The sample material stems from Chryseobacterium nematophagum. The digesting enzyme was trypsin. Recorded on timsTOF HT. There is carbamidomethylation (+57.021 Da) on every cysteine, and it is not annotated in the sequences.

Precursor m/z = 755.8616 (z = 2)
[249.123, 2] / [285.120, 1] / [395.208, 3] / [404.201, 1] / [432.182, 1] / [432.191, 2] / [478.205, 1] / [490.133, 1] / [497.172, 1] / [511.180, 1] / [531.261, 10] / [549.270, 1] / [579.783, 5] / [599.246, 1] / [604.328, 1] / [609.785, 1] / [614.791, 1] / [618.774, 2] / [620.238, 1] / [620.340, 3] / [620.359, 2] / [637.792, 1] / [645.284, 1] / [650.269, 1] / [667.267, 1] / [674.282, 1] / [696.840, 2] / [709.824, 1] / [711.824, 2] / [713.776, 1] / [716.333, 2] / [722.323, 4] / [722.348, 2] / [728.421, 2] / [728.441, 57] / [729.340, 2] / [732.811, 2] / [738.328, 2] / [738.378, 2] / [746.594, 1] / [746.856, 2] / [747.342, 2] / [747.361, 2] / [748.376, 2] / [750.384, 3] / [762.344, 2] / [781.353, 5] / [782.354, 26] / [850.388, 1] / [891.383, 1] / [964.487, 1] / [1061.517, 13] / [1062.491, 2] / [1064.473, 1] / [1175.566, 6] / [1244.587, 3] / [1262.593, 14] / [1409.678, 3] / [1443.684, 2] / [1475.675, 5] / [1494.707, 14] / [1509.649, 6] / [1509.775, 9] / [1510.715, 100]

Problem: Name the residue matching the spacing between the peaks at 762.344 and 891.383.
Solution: The spacing of 129.039 matches glutamate (E), whose residue mass is 129.043.

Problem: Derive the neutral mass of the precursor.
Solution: Neutral mass: 1509.709 Da; formula: (m/z − 1.00728) × 2.

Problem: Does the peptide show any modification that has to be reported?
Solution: None to report.

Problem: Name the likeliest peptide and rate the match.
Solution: TFSNPNTESTKER - very strong, 99%

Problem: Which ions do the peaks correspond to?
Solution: b2 at 249.123, b4-18 at 432.191, y9(2+) at 531.261, y10-17(2+) at 579.783, y5 at 620.340, prec-18(2+) at 746.856, prec-17(2+) at 747.342, prec-18(2+) iso1 at 747.361, b7 at 762.344, b8 at 891.383, y8 at 964.487, y9 at 1061.517, y10 at 1175.566, y11-18 at 1244.587, y11 at 1262.593, y12 at 1409.678, prec at 1510.715

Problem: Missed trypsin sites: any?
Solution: 1, on the C-terminal side of K11.

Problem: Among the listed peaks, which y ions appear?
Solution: y5, y8, y9, y10, y11 and y12.

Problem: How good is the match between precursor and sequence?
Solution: Referenced to the computed m/z of 755.8603, the error is +1.8 ppm.

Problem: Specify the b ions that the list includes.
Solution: b2, b7 and b8.